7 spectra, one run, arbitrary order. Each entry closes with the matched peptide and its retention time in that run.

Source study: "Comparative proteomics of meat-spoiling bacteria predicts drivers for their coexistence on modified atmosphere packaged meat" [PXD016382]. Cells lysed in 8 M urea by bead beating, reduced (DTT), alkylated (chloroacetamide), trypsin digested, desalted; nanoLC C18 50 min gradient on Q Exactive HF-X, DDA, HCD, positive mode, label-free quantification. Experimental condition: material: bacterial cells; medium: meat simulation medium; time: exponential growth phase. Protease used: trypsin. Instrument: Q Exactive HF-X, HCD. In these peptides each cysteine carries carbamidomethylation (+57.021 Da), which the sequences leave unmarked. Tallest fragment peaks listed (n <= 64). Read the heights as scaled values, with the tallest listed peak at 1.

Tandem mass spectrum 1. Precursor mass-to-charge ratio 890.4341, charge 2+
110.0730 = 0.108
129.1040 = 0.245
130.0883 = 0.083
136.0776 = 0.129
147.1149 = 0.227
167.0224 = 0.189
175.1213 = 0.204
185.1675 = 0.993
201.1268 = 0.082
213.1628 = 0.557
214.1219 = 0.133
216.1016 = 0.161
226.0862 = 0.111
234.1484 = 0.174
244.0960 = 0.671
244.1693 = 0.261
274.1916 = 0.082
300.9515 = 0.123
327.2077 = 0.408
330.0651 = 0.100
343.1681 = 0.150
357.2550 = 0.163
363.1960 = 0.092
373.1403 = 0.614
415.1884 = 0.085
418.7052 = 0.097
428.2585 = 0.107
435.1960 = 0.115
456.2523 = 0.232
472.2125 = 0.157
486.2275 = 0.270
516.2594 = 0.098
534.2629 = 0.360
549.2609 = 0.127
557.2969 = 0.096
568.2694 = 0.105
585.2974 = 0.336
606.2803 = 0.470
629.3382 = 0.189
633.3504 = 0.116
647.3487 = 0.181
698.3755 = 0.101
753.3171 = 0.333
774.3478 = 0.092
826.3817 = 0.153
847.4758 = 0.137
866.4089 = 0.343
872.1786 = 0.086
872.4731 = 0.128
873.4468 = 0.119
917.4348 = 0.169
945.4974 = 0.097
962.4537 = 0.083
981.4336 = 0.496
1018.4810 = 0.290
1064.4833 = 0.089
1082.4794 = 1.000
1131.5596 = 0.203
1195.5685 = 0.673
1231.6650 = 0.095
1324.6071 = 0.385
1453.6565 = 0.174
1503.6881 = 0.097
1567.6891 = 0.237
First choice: IVNEELTDLM[Oxidation]GGEESK (firm, 99%)
What each peak is: y1-18 (129.1040); y1-17 (130.0883); y1 (147.1149); a2 (185.1675); b2 (213.1628); int. VN (214.1219); int. NE-28 (216.1016); int. NE-18 (226.0862); y2 (234.1484); int. NE (244.0960); b3 (327.2077); int. VNE (343.1681); y3 (363.1960); int. NEE (373.1403); a4 (428.2585); b4 (456.2523); int. VNEE (472.2125); int. NEEL (486.2275); y5 (549.2609); a5 (557.2969); b5-17 (568.2694); b5 (585.2974); y6 (606.2803); b6 (698.3755); y7 (753.3171); y8 (866.4089); y9-64 (917.4348); y9 (981.4336); y10-64 (1018.4810); y10-18 (1064.4833); y10 (1082.4794); y11 (1195.5685); y12 (1324.6071); y13 (1453.6565); y14 (1567.6891)
Recorded at 44.1 min

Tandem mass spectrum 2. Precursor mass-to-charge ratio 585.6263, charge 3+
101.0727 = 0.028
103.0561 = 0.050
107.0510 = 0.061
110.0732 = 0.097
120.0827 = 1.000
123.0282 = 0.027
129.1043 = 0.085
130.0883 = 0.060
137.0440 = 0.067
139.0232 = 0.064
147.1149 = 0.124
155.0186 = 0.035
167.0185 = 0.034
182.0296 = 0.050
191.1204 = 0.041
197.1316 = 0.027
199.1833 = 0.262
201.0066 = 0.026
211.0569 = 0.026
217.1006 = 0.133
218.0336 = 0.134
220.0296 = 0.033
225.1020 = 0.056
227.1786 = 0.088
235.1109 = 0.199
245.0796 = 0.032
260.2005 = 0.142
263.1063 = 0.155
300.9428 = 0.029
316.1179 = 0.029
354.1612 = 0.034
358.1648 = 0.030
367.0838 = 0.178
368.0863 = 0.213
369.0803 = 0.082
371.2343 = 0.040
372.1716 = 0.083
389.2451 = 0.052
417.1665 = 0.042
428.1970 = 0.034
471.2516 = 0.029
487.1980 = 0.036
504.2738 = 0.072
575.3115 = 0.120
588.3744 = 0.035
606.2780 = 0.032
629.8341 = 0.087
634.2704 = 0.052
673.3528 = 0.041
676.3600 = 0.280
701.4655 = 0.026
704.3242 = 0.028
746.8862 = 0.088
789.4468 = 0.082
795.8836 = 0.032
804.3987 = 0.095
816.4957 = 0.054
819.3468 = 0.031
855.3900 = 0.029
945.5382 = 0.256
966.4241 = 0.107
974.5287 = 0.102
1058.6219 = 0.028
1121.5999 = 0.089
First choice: FDFSHFGQITADELK (firm, 99%)
What each peak is: imm(Q) (101.0727); imm(H) (110.0732); imm(F) (120.0827); y1-18 (129.1043); y1-17 (130.0883); y1 (147.1149); int. SH (225.1020); a2 (235.1109); int. DE (245.0796); y2 (260.2005); b2 (263.1063); int. ADE (316.1179); int. FSH-18 (354.1612); int. DEL (358.1648); y3-18 (371.2343); int. FSH (372.1716); y3 (389.2451); int. TADE (417.1665); int. DFSH (487.1980); y4 (504.2738); y5 (575.3115); a5 (606.2780); y11^2 (629.8341); b5 (634.2704); y12^2 (673.3528); y6 (676.3600); y13^2 (746.8862); y7 (789.4468); y14-17^2 (795.8836); y14^2 (804.3987); b8 (966.4241); y9 (974.5287); y10 (1121.5999)
Recorded at 56.5 min

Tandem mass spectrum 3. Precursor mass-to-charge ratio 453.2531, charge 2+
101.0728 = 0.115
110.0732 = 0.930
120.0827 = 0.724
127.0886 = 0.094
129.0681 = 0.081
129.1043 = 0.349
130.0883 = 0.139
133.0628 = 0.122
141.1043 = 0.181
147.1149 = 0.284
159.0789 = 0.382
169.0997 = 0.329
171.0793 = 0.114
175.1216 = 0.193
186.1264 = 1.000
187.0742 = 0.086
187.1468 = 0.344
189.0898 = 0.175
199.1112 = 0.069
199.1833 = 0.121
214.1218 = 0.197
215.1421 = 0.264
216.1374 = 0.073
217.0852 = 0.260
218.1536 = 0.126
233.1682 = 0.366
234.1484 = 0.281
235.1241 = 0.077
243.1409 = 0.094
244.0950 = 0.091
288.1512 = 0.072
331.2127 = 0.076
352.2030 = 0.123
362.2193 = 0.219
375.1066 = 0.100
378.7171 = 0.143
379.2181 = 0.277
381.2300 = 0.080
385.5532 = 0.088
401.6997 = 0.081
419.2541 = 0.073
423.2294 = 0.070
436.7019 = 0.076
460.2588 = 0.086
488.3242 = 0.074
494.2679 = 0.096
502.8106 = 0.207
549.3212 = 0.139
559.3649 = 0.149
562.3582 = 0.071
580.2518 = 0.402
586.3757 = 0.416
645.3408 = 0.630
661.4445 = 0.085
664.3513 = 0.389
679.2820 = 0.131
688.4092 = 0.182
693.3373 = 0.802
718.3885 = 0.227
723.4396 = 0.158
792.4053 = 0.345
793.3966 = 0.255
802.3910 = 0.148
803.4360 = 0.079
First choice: LFGQEGVR (firm, 98%)
What each peak is: imm(Q) (101.0728); imm(F) (120.0827); y1 (175.1216); a2 (233.1682); y3 (331.2127); y4 (460.2588); y6 (645.3408); y7 (792.4053)
Recorded at 37.4 min

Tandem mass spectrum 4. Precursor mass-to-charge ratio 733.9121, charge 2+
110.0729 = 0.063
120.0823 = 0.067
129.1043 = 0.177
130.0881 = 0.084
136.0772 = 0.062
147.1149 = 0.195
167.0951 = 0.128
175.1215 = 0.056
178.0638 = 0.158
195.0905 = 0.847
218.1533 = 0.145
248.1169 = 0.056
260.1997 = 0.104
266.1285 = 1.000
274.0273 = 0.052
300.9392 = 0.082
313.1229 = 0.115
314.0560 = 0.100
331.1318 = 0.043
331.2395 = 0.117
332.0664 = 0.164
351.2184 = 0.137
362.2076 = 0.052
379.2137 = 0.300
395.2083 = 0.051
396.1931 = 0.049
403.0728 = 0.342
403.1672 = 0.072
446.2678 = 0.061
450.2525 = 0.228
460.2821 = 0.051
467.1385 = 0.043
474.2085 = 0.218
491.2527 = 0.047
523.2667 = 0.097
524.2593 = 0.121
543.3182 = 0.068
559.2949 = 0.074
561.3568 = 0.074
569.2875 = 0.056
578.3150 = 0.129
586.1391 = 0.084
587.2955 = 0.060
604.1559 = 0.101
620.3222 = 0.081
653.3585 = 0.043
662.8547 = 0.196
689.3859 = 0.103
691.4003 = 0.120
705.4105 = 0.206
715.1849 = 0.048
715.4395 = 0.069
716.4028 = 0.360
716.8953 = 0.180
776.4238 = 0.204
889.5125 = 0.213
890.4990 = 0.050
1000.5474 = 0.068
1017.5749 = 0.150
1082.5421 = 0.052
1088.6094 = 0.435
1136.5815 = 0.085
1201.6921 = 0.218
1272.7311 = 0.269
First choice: GHAIAQLSTQEIAK (firm, 99%)
What each peak is: imm(H) (110.0729); y1-18 (129.1043); y1-17 (130.0881); y1 (147.1149); a2 (167.0951); b2 (195.0905); y2 (218.1533); b3-18 (248.1169); b3 (266.1285); y3 (331.2395); a4 (351.2184); b4 (379.2137); b5 (450.2525); y4 (460.2821); b6 (578.3150); y6 (689.3859); b7 (691.4003); y13^2 (705.4105); y7 (776.4238); y8 (889.5125); y9-17 (1000.5474); y9 (1017.5749); y10 (1088.6094); b11 (1136.5815); y11 (1201.6921); y12 (1272.7311)
Recorded at 37.4 min

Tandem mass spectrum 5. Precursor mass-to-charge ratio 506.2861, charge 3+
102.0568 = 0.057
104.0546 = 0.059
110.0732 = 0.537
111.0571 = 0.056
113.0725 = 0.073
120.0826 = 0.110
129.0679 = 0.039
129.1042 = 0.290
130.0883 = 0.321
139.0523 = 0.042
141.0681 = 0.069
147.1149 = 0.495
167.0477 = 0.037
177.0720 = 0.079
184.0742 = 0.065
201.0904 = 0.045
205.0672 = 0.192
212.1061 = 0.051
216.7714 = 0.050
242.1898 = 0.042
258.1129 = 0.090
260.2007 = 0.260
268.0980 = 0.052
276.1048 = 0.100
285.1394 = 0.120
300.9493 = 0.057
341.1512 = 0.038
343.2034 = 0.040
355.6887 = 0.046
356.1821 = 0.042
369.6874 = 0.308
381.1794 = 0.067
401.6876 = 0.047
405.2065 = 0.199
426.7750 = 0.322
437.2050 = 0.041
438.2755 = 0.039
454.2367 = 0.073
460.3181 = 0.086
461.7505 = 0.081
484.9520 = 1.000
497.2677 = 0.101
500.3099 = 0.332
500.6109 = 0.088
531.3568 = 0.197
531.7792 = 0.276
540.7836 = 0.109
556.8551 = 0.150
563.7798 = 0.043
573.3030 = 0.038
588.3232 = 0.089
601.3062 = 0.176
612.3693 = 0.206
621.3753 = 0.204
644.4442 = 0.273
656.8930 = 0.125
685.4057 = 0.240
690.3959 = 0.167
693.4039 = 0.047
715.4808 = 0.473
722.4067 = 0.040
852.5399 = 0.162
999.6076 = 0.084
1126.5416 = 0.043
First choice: M[Oxidation]GAEIFHALASILK (firm, 99%)
What each peak is: imm(E) (102.0568); imm(M) (104.0546); imm(H) (110.0732); imm(F) (120.0826); int. GA (129.0679); y1-18 (129.1042); y1-17 (130.0883); b2-64 (141.0681); y1 (147.1149); a2 (177.0720); int. AE (201.0904); b2 (205.0672); b3-64 (212.1061); y2-18 (242.1898); int. GAE (258.1129); y2 (260.2007); b3 (276.1048); int. FH (285.1394); b4-64 (341.1512); int. ALAS (343.2034); b7^2 (401.6876); y8^2 (426.7750); b8^2 (437.2050); b5-64 (454.2367); y4 (460.3181); p-64^3 (484.9520); y9^2 (500.3099); p-17^3 (500.6109); y5 (531.3568); y10^2 (556.8551); b11-18^2 (563.7798); b6-64 (601.3062); y11-18^2 (612.3693); y11^2 (621.3753); y6 (644.4442); y12^2 (656.8930); y13^2 (685.4057); y7 (715.4808); y8 (852.5399); y9 (999.6076); b11-18 (1126.5416)
Recorded at 64.3 min

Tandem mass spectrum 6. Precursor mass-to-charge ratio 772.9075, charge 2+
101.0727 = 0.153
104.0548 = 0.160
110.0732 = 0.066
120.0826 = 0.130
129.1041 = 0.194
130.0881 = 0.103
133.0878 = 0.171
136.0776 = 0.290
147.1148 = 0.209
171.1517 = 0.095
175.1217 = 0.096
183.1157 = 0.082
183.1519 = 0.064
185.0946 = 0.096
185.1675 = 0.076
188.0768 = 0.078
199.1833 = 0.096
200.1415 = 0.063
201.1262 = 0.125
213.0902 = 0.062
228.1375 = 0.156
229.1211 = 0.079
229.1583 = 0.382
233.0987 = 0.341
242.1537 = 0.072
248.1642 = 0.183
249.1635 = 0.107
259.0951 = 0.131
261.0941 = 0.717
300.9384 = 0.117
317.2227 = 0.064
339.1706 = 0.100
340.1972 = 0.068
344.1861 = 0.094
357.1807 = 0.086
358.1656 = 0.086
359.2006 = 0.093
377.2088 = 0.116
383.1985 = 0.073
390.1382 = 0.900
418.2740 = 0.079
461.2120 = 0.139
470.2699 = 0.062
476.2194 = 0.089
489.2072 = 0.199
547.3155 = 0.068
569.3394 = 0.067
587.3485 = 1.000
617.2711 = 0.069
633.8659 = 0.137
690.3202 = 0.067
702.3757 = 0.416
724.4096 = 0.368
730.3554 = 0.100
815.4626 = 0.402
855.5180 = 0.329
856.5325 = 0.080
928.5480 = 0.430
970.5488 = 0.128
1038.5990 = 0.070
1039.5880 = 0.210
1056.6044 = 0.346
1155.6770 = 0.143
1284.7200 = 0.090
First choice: MEEVQLIDPIETK (firm, 99%)
What each peak is: imm(Q) (101.0727); imm(M) (104.0548); y1-18 (129.1041); y1-17 (130.0881); y1 (147.1148); int. DP-28 (185.0946); int. VQ-28 (200.1415); int. EV-28 (201.1262); int. DP (213.0902); int. VQ (228.1375); int. EV (229.1211); a2 (233.0987); int. QL (242.1537); y2 (248.1642); int. EE (259.0951); b2 (261.0941); int. EVQ-18 (339.1706); int. IET (344.1861); int. EVQ (357.1807); int. EEV (358.1656); y3-18 (359.2006); y3 (377.2088); b3 (390.1382); a4 (461.2120); int. EVQL (470.2699); b4 (489.2072); y5-18 (569.3394); y5 (587.3485); b5 (617.2711); y11-18^2 (633.8659); y6 (702.3757); b6 (730.3554); y7 (815.4626); y8 (928.5480); y9-18 (1038.5990); y9-17 (1039.5880); y9 (1056.6044); y10 (1155.6770); y11 (1284.7200)
Recorded at 53.5 min

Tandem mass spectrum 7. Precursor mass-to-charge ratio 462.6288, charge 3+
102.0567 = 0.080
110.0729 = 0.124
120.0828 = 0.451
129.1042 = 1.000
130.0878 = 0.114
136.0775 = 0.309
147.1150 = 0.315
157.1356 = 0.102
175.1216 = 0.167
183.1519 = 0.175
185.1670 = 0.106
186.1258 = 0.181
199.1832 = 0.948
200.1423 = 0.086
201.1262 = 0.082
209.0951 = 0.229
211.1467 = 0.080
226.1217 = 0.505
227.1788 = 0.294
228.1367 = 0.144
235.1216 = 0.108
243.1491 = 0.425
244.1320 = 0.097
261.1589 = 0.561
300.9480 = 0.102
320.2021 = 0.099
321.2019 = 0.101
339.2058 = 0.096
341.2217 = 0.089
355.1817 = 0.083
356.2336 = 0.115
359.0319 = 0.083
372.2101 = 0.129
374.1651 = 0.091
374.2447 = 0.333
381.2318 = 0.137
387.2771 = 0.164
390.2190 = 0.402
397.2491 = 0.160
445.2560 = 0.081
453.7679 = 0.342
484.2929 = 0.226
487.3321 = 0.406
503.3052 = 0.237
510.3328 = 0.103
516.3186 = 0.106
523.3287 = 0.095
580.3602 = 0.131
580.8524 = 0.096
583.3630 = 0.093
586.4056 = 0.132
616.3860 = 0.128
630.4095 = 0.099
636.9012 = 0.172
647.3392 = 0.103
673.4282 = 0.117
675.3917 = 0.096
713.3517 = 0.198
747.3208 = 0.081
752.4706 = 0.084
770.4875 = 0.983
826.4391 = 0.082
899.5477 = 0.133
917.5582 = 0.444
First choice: ILNKFPSVLINK (firm, 99%)
What each peak is: imm(F) (120.0828); y1-18 (129.1042); y1-17 (130.0878); y1 (147.1150); a2 (199.1832); int. LN-28 (200.1423); b2 (227.1788); int. LN (228.1367); y2-18 (243.1491); y2-17 (244.1320); y2 (261.1589); b3 (341.2217); y3-18 (356.2336); y3 (374.2447); int. NKF (390.2190); int. PSVL (397.2491); y4 (487.3321); int. LNKF (503.3052); int. PSVLI (510.3328); y9^2 (523.3287); y5 (586.4056); b5 (616.3860); y11^2 (636.9012); y6 (673.4282); y7-18 (752.4706); y7 (770.4875); b8 (899.5477); y8 (917.5582)
Recorded at 49.2 min